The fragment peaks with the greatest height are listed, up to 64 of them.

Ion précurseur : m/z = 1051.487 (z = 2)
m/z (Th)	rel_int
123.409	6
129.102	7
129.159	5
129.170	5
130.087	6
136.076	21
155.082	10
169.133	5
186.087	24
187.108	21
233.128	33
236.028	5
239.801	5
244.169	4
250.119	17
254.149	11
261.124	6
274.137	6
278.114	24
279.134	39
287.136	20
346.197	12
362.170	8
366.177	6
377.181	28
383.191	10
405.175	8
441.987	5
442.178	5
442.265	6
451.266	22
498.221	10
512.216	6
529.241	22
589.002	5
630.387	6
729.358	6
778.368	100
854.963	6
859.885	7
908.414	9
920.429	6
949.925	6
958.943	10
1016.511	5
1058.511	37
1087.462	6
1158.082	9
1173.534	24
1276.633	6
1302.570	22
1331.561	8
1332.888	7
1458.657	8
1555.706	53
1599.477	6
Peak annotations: 451.266: y3, 729.358: y5, 1058.511: y8, 1173.534: y9, 1302.570: y10, 1458.657: y12, 1555.706: y13, 778.368: y13++, 859.885: y14++, 908.414: y15++, 958.943: y16++, 186.087: b2, 287.136: b3, 949.925: y16-H2O++, 366.177: b4-H2O, 529.241: b5-H2O, 155.082: int PG, 233.128: int PY-CO, 254.149: int PGV, 261.124: int PY, 362.170: int TPY, 383.191: int PGVE, 136.076: Y immonium
Peptide candidates: {"GQTPYPGVEN[+0.9840]SEIYDYLR": 0.99}
Chemical formula: C94H136N22O33; Intensity explained: 61%; Backbone bonds with an ion: 10 of 17; Protein: Tyrosine-protein kinase receptor UFO (AXL, P30530); Organism: Homo sapiens; Precursor neutral mass: 2100.959 Da; Stretches of unproven order: G1-Q2, G7-V8, S11-I13, Y14-D15, Y16-R18

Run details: The material is from Homo sapiens. Recorded for this sample: extract: multidrug inhibitor bead kinase enrichment; method: 2 m monolithic silica-C18 column, Q Exactive. Protein digestion was performed with trypsin. The data were collected using HCD fragmentation.